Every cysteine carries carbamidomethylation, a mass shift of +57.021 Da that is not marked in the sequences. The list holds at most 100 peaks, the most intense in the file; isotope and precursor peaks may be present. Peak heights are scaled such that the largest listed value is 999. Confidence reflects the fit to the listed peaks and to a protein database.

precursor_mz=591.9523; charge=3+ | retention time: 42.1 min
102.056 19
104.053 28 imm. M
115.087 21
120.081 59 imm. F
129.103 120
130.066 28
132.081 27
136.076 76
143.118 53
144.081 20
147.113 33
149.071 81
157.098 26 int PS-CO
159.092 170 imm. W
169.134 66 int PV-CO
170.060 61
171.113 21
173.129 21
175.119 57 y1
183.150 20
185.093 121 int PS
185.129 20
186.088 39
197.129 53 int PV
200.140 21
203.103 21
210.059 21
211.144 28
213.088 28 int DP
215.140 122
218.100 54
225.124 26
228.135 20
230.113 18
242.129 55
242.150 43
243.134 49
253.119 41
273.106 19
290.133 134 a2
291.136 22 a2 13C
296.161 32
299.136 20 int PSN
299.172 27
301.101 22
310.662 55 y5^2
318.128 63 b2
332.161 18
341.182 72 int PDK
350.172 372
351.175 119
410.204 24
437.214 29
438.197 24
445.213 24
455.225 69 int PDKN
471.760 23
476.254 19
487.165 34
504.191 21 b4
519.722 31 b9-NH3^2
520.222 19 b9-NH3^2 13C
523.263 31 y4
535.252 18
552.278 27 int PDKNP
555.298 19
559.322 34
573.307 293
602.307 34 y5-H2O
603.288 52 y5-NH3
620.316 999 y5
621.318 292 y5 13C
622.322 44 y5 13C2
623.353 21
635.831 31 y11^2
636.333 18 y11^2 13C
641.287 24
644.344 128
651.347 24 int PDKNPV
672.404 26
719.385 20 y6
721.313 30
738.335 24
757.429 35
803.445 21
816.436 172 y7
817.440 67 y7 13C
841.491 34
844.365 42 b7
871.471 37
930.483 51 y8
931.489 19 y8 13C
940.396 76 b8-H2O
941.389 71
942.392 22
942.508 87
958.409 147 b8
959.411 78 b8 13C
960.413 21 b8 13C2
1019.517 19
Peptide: WMADPDKNPVPSNFR - secure
Modifications: none | Chemical formula: C79H116N22O23S | Error: +2.6 ppm | Share of listed intensity explained: 54% | Bond coverage: 8 of 14 | From protein: Aminopeptidase (LOC116295370, A0A6P8I2F1)
Likely also present: EIANLAPPTMK, 2+, precursor 592.82. Ions: 147.113 = y1, 243.134 = b2, 476.254 = y4, 573.307 = y5, 644.344 = y6, 757.429 = y7, 871.471 = y8, 942.508 = y9

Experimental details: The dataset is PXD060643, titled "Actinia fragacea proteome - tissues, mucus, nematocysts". Sample origin: Actinia fragacea. Experimental condition: extract: SDT buffer protein extract, trypsin digest. Cleavage enzyme: trypsin. Note that the data were acquired on Q Exactive HF with HCD fragmentation.